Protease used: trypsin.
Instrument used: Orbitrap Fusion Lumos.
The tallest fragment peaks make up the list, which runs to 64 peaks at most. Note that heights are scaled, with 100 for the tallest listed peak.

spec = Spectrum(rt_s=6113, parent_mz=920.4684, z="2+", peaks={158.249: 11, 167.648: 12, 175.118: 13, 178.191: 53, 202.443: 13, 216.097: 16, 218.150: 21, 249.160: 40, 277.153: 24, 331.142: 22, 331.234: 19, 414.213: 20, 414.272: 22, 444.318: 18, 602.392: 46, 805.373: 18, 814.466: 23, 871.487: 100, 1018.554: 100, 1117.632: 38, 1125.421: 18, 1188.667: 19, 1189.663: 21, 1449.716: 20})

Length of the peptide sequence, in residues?
17 amino acid residues.

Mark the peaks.
- 218.150: y2
- 331.234: y3
- 444.318: y4
- 602.392: y6
- 814.466: y8
- 871.487: y9
- 1018.554: y10
- 1117.632: y11
- 1188.667: y12
- 277.153: b2
- 249.160: a2
- 216.097: int NT
- 331.142: int C(cam)AV
- 1189.663: y12 13C

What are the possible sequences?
{"LYNTC(cam)AVFGPDGTLLAK": "99%"}